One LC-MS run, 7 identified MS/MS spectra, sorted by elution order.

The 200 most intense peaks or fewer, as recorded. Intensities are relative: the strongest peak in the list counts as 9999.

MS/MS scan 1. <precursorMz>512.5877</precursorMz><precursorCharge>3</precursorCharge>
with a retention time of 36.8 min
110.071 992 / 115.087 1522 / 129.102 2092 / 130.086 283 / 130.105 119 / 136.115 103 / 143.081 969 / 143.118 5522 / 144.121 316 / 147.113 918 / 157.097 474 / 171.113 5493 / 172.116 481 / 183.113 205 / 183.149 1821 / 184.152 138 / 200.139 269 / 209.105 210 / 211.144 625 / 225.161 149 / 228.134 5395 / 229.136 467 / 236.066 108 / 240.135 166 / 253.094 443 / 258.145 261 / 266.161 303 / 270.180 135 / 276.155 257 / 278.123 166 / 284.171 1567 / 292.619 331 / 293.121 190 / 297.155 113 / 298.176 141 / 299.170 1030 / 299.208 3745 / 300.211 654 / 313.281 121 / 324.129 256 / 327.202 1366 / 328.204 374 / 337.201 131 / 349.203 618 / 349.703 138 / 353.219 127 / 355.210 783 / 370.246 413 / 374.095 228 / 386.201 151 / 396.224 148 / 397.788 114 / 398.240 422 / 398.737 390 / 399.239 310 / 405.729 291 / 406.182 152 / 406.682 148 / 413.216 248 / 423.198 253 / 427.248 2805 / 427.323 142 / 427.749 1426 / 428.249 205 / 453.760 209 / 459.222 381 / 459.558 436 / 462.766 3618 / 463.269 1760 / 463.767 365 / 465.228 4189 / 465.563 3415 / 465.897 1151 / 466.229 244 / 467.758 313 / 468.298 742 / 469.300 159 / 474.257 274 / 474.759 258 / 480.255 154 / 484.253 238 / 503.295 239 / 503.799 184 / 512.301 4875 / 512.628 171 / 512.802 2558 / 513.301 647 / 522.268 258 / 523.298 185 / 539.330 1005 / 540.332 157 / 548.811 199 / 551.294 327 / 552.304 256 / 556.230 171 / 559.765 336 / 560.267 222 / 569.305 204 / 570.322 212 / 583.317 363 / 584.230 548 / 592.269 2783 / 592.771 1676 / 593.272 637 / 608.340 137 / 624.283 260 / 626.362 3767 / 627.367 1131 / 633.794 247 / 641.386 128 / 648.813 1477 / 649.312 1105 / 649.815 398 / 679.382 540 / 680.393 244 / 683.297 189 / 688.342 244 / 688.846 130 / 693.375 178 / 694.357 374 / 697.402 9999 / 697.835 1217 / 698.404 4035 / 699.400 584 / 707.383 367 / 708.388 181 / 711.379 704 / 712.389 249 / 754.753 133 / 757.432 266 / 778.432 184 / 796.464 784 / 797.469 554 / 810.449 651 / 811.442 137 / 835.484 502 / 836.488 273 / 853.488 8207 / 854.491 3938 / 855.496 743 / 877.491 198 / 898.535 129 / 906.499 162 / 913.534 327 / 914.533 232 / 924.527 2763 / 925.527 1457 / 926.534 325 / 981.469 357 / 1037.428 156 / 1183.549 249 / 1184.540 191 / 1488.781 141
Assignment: AAPISC(mmts)HVQVAHEK
How sure: strong
Other possibilities: -
Modified residues: methylthio (MMTS) blocking on C6; Calculated monoisotopic mass: 1534.7385 Da; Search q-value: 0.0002
Annotation: y1 147.113 | y2 276.155 | y3 413.216 | y4 484.253 | y5 583.317 | y6 711.379 | y7 810.449 | y7(2+) 405.729 | y8(2+) 474.257 | y10 1183.549 | y10(2+) 592.269 | y11(2+) 648.813 | y12(3+) 465.228 | b2 143.081 | b3 240.135 | b4 353.219 | y1-18 129.102 | y1-17 130.086 | y2-18 258.145 | y6-18 693.375 | y6-17 694.357 | y12-18(2+) 688.342 | a2 115.087 | immonium H 110.071 | y1-18 isotope 130.105 | y12(3+) isotope 465.563 | y12(3+) 2nd isotope 465.897 | y12(3+) 3rd isotope 466.229 | y8(2+) isotope 474.759 | y10(2+) isotope 592.771 | y10(2+) 2nd isotope 593.272 | y11(2+) isotope 649.312 | y11(2+) 2nd isotope 649.815 | y12-18(2+) isotope 688.846
Apparently also in the isolation window: DHAVVVGVYRPPPK/3 at m/z 511.96, with b2 253.094 | b3 324.129 | b4 423.198 | b5 522.268 | y6 757.432

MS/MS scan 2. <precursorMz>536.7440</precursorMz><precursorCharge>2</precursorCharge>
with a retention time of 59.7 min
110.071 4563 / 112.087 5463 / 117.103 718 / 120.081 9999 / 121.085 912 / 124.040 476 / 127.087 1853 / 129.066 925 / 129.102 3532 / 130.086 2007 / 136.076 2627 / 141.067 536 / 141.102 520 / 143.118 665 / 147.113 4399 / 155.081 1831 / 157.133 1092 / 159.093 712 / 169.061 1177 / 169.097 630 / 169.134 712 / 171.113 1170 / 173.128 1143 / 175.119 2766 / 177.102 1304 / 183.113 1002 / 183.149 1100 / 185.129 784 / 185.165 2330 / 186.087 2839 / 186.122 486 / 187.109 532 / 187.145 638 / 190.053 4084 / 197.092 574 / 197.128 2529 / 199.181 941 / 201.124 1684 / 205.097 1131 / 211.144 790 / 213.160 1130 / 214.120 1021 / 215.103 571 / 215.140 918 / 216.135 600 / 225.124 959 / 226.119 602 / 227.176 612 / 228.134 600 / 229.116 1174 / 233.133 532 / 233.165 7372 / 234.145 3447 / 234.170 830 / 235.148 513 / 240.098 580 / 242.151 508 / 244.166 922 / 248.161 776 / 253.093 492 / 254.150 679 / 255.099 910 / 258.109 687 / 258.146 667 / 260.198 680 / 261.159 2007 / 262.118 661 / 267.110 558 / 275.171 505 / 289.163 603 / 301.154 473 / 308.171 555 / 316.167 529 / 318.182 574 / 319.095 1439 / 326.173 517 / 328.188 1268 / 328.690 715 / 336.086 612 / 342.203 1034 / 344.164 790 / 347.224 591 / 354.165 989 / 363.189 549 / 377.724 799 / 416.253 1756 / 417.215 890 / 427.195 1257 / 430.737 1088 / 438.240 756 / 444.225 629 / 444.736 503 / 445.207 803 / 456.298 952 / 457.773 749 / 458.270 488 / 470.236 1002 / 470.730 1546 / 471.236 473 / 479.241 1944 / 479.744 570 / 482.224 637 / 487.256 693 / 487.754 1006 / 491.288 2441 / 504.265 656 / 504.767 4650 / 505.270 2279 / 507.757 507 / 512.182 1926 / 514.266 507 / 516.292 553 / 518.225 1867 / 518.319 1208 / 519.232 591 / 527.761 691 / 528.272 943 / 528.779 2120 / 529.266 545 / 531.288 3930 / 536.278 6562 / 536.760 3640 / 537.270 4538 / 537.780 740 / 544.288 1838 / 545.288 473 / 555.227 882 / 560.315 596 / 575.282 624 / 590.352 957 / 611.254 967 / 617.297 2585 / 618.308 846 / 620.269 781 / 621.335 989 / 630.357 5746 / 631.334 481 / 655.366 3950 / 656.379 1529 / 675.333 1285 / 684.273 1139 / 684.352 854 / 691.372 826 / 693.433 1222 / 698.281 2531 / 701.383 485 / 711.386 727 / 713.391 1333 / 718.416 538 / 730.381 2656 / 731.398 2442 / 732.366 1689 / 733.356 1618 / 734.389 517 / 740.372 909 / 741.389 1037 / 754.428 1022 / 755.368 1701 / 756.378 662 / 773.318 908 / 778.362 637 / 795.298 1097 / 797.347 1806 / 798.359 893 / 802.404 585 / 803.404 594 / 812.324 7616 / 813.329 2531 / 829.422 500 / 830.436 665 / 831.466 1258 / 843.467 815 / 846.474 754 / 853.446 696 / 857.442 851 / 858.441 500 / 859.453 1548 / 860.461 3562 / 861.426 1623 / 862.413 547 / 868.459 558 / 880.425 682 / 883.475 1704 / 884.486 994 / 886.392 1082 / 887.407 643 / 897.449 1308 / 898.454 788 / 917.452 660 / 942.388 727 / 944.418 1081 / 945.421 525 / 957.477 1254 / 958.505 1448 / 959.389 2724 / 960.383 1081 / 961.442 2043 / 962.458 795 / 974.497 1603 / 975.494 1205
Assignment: LFNSVC(mmts)ESK
How sure: very strong
Other possibilities: -
Modified residues: methylthio (MMTS) blocking on C6; Calculated monoisotopic mass: 1071.4729 Da; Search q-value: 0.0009
Annotation: y1 147.113 | y2 234.145 | y3 363.189 | y4 512.182 | y5 611.254 | y6 698.281 | y7 812.324 | y8 959.389 | b2 261.159 | y1-18 129.102 | y1-17 130.086 | y2-18 216.135 | y7-17 795.298 | b4-18 444.225 | b4-17 445.207 | a2 233.165 | immonium F 120.081 | immonium F isotope 121.085 | a2 isotope 234.170 | y2 isotope 235.148 | y7 isotope 813.329

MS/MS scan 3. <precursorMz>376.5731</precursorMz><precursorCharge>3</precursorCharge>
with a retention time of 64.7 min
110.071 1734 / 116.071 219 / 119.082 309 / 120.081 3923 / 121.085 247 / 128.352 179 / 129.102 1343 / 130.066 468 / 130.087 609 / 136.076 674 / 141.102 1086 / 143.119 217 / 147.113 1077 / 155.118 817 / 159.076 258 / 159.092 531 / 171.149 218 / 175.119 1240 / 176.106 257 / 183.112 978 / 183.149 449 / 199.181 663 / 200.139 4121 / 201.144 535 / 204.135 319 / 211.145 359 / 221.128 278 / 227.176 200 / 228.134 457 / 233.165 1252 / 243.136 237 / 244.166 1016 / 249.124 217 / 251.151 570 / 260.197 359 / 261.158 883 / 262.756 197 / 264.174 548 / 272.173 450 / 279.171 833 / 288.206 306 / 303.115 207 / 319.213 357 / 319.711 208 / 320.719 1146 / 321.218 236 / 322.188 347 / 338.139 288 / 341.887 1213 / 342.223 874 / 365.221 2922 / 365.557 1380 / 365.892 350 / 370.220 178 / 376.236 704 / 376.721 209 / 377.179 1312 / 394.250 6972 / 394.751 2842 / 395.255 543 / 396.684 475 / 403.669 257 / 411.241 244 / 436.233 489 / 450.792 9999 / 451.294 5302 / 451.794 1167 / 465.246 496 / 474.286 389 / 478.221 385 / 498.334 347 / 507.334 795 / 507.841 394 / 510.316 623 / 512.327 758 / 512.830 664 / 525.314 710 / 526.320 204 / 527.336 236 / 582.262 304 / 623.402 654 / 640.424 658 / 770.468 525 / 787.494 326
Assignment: NIIFLVRPR
How sure: very strong
Other possibilities: -
Modified residues: none; Calculated monoisotopic mass: 1126.6975 Da; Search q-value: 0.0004
Annotation: y1 175.119 | y2 272.173 | y4 527.336 | y4(2+) 264.174 | y5 640.424 | y5(2+) 320.719 | y6 787.494 | y6(2+) 394.250 | y7(2+) 450.792 | y8(2+) 507.334 | b2 228.134 | y4-17 510.316 | y5-17 623.402 | y6-17 770.468 | a2 200.139 | internal II-28 199.181 | internal II 227.176 | internal IF-28 233.165 | internal IF 261.158 | immonium F 120.081 | immonium F isotope 121.085 | a2 isotope 201.144 | y5(2+) isotope 321.218 | y6(2+) isotope 394.751 | y6(2+) 2nd isotope 395.255 | y7(2+) isotope 451.294 | y7(2+) 2nd isotope 451.794

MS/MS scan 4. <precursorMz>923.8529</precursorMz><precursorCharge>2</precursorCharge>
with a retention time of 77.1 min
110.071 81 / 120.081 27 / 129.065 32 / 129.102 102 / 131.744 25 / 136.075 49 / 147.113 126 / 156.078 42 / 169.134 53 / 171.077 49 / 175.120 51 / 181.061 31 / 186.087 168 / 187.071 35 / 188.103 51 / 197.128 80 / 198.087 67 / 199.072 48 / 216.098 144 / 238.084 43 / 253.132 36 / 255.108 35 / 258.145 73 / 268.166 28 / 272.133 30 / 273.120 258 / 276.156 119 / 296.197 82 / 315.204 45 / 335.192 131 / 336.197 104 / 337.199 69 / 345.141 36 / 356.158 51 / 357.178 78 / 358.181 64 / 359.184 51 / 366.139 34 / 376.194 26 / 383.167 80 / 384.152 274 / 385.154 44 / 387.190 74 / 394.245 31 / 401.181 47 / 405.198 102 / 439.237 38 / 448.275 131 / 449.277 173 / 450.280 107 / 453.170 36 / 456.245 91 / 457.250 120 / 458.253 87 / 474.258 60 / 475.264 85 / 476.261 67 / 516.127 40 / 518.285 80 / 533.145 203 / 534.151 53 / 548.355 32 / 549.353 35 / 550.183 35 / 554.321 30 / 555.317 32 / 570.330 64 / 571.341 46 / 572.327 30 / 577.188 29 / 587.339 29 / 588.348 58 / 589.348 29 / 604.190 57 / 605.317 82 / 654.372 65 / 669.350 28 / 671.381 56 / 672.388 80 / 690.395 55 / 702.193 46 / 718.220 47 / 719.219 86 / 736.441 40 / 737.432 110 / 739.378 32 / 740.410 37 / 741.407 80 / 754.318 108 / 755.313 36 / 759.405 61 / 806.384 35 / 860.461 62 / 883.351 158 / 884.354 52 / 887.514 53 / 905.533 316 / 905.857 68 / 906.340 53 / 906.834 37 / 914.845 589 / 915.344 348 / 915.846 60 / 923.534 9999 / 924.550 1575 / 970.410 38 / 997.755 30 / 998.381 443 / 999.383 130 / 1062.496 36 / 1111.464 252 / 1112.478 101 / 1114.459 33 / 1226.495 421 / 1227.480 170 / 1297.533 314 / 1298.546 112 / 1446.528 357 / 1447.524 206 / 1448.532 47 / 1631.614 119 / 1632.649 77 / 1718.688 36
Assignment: QSGQC(mmts)ADIDEC(mmts)SLEEK
How sure: very strong
Other possibilities: -
Modified residues: methylthio (MMTS) blocking on C5 and methylthio (MMTS) blocking on C11; Calculated monoisotopic mass: 1845.6889 Da; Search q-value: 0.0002
Annotation: y1 147.113 | y2 276.156 | y3 405.198 | y4 518.285 | y5 605.317 | y6 754.318 | y7 883.351 | y8 998.381 | y9 1111.464 | y10 1226.495 | y11 1297.533 | y12 1446.528 | y14 1631.614 | b2 216.098 | b3 273.120 | b4 401.181 | b5 550.183 | y1-18 129.102 | y2-18 258.145 | y3-18 387.190 | b2-18 198.087 | b2-17 199.072 | b3-18 255.108 | b4-18 383.167 | b4-17 384.152 | b5-17 533.145 | b6-17 604.190 | b7-18 718.220 | b7-17 719.219 | a2 188.103 | prec-18(2+) 914.845 | internal GQ 186.087 | internal AD 187.071 | b4-17 isotope 385.154 | b5-17 isotope 534.151 | y7 isotope 884.354 | prec-18(2+) isotope 915.344 | prec-18(2+) 2nd isotope 915.846 | y8 isotope 999.383 | y11 isotope 1298.546 | y12 isotope 1447.524 | y12 2nd isotope 1448.532

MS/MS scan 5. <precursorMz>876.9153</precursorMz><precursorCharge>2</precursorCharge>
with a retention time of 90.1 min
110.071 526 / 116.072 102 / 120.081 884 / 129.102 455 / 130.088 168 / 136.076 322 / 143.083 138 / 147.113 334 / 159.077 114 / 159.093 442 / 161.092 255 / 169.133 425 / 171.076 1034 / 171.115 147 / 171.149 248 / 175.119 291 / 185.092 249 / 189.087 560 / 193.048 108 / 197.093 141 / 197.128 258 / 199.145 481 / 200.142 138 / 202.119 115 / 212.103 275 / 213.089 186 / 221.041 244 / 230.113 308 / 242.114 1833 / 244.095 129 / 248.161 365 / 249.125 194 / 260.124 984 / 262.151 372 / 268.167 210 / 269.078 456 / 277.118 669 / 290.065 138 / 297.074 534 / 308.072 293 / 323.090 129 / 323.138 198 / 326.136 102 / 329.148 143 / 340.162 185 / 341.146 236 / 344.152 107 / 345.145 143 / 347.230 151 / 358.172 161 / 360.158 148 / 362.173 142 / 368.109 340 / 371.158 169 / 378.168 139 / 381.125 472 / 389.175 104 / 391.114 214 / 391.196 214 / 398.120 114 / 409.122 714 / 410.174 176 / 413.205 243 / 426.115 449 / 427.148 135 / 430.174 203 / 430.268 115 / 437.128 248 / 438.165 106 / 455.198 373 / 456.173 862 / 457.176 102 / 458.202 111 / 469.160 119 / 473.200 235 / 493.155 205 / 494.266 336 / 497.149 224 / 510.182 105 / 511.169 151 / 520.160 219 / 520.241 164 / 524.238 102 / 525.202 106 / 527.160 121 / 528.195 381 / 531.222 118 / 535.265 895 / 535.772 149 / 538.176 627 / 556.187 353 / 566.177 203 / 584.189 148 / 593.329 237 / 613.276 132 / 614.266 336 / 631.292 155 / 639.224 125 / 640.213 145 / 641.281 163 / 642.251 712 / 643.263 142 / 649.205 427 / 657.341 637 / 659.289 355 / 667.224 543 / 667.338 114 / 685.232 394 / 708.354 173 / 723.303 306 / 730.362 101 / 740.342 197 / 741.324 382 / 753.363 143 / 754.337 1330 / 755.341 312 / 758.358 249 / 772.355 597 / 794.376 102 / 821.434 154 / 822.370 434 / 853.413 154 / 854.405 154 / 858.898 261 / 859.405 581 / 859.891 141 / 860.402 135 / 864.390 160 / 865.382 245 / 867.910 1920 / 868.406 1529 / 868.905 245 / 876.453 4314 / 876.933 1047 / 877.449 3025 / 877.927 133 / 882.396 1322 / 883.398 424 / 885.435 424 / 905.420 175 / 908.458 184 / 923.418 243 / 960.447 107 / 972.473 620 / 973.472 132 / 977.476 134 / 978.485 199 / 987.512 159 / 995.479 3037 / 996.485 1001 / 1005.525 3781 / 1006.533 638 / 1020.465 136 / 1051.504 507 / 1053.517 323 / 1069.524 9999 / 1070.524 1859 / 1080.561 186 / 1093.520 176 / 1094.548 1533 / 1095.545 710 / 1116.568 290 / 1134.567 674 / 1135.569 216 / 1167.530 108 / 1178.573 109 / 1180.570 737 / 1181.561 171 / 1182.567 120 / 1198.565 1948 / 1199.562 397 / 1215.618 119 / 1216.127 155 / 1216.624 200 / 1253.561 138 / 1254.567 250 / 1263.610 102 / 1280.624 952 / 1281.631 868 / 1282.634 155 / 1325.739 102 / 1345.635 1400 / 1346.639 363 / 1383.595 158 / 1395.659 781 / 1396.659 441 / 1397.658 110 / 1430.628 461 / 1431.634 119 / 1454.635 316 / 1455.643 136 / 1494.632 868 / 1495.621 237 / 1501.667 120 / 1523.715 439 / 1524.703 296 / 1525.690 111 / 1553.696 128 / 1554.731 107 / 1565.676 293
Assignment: QTQDWVLQSFEESR
How sure: very strong
Other possibilities: -
Modified residues: none; Calculated monoisotopic mass: 1751.8115 Da; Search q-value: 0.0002
Annotation: y1 175.119 | y2 262.151 | y3 391.196 | y4 520.241 | y6 754.337 | y7 882.396 | y8 995.479 | y9 1094.548 | y10 1280.624 | y11 1395.659 | y12 1523.715 | b2 230.113 | b3 358.172 | b4 473.200 | y7-18 864.390 | y8-18 977.476 | y10-17 1263.610 | y12-18(2+) 753.363 | b2-18 212.103 | b2-17 213.089 | b3-18 340.162 | b3-17 341.146 | b4-17 456.173 | b5-17 642.251 | b6-18 740.342 | b6-17 741.324 | b7-18 853.413 | b7-17 854.405 | a2 202.119 | prec-18(2+) 867.910 | internal QDW 430.174 | internal TQDW 531.222 | immonium F 120.081 | immonium W 159.093 | b4-17 isotope 457.176 | y6 isotope 755.341 | prec-18(2+) isotope 868.406 | prec-18(2+) 2nd isotope 868.905 | y7 isotope 883.398 | y8 isotope 996.485 | y9 isotope 1095.545 | y10 isotope 1281.631 | y10 2nd isotope 1282.634 | y11 isotope 1396.659 | y11 2nd isotope 1397.658

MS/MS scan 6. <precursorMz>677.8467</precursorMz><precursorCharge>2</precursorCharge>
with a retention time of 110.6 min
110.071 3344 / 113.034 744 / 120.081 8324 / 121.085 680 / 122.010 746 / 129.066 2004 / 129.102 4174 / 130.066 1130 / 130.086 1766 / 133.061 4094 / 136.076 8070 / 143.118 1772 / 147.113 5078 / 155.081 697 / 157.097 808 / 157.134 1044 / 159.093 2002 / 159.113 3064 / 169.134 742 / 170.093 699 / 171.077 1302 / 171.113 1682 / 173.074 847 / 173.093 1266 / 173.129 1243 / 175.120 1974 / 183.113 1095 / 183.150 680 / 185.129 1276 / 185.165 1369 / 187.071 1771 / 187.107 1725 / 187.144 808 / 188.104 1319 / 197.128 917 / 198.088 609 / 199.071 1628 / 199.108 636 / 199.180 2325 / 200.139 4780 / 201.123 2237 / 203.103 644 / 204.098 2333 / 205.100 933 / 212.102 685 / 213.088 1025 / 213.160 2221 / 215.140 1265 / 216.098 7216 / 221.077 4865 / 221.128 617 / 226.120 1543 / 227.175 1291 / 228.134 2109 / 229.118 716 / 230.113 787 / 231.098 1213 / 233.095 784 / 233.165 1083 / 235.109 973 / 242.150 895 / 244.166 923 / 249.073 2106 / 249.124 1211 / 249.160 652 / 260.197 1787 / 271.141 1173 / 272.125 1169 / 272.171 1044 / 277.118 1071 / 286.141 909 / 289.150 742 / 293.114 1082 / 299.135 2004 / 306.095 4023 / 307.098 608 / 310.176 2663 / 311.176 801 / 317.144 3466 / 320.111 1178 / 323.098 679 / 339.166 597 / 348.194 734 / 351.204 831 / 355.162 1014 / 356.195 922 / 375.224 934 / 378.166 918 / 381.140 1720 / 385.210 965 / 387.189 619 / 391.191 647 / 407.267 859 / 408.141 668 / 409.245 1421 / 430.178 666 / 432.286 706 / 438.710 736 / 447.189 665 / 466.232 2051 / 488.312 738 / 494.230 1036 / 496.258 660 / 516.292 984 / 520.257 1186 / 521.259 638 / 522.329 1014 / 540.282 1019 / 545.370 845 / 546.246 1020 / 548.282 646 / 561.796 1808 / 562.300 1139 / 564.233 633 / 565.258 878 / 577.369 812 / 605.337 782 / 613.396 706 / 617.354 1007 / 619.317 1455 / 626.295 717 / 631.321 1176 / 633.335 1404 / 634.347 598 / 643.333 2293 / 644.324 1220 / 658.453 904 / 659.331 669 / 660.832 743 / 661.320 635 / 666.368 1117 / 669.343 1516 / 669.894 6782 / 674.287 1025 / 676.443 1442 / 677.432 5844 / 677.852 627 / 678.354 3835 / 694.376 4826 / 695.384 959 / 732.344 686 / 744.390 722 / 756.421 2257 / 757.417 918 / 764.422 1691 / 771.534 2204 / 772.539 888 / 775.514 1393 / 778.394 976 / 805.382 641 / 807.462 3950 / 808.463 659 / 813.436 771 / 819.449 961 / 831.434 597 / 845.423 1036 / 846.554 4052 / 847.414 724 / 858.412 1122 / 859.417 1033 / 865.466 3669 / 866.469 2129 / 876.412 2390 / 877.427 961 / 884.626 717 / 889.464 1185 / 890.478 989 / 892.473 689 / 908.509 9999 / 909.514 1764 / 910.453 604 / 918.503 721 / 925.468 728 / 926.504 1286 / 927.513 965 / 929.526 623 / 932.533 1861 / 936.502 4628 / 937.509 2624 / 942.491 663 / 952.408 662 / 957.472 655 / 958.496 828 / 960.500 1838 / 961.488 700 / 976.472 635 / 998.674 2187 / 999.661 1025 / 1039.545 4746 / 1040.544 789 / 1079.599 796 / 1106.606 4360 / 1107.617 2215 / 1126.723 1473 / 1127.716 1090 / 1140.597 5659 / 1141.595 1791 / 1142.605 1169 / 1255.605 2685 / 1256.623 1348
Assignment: VC(mmts)GLATFEIDLK
How sure: very strong
Other possibilities: -
Modified residues: methylthio (MMTS) blocking on C2; Calculated monoisotopic mass: 1353.6672 Da; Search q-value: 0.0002
Annotation: y1 147.113 | y2 260.197 | y3 375.224 | y4 488.312 | y5 617.354 | y6 764.422 | y7 865.466 | y8 936.502 | y10 1106.606 | y11 1255.605 | b2 249.073 | b3 306.095 | y1-18 129.102 | y1-17 130.086 | y9-18(2+) 516.292 | a2 221.077 | internal GLA 242.150 | internal C(mmts)GL 320.111 | internal TFE 378.166 | immonium F 120.081 | immonium F isotope 121.085 | b3 isotope 307.098 | y7 isotope 866.469 | y8 isotope 937.509 | y10 isotope 1107.617

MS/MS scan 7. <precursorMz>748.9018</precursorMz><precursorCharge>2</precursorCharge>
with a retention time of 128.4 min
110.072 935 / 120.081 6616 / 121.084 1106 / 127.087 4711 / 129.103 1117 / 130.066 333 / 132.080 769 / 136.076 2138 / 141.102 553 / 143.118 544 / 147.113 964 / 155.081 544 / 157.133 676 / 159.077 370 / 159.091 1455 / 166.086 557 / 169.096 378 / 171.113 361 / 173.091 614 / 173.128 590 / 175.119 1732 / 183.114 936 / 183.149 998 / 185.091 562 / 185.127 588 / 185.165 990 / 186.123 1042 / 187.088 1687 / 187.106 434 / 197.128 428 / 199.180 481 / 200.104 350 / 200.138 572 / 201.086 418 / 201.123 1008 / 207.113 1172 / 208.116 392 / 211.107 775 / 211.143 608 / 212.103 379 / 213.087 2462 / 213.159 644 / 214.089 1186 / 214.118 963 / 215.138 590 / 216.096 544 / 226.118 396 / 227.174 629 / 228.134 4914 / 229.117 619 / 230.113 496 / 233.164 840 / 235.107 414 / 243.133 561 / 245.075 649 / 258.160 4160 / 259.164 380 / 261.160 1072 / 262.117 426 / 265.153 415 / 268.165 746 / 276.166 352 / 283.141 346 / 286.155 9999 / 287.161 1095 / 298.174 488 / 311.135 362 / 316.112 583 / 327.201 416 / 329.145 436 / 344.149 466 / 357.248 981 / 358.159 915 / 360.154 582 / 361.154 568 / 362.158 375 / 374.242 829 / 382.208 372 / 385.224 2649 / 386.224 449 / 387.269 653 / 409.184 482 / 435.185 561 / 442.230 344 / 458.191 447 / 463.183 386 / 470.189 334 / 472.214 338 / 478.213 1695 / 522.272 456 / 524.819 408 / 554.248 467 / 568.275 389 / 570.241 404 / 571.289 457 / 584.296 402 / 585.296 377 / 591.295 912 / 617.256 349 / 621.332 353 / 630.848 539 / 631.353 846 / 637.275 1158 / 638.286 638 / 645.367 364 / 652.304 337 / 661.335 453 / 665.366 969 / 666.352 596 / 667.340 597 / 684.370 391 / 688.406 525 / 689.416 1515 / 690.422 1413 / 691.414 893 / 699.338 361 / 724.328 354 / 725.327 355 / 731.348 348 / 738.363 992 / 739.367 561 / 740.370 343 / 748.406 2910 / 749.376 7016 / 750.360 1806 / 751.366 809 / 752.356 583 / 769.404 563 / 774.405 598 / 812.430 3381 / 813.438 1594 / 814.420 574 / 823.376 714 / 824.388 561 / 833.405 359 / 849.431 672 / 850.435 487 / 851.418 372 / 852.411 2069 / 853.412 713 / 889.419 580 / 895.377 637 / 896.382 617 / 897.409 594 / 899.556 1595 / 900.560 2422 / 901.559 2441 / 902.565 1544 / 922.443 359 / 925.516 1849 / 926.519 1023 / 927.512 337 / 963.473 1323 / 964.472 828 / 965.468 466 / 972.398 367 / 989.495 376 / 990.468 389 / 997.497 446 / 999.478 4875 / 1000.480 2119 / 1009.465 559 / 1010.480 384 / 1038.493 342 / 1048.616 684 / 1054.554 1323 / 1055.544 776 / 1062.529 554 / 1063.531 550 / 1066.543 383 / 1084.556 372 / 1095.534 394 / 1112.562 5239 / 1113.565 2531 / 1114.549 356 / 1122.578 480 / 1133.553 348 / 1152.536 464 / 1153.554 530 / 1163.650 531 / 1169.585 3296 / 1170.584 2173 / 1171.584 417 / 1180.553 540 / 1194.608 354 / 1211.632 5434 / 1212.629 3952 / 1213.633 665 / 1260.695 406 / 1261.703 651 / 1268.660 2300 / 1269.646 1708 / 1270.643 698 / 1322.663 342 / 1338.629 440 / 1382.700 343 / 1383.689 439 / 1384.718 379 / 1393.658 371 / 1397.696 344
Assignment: VWVIFNFLSEDK
How sure: strong
Other possibilities: -
Modified residues: none; Calculated monoisotopic mass: 1495.7711 Da; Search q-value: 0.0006
Annotation: y1 147.113 | y4 478.213 | y5 591.295 | y6 738.363 | y7 852.411 | y8 999.478 | y9 1112.562 | y10 1211.632 | b2 286.155 | b3 385.224 | y1-18 129.103 | y9-17 1095.534 | y10-17 1194.608 | a2 258.160 | internal FNF 409.184 | internal IFNF 522.272 | immonium F 120.081 | immonium W 159.091 | immonium F isotope 121.084 | a2 isotope 259.164 | b2 isotope 287.161 | b3 isotope 386.224 | y6 isotope 739.367 | y6 2nd isotope 740.370 | y7 isotope 853.412 | y8 isotope 1000.480 | y9 isotope 1113.565 | y10 isotope 1212.629 | y10 2nd isotope 1213.633

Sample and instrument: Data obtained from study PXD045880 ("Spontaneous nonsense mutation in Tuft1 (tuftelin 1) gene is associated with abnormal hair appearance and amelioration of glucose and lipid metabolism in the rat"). The analysed material came from Rattus norvegicus. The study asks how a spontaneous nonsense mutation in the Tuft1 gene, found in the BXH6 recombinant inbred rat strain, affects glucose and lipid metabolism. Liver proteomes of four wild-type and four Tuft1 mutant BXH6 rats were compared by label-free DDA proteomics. Experimental condition: strain: BXH6 recombinant inbred; material: liver; genotype: wild type. Enzyme: trypsin. Setup: Orbitrap Exploris 480, HCD.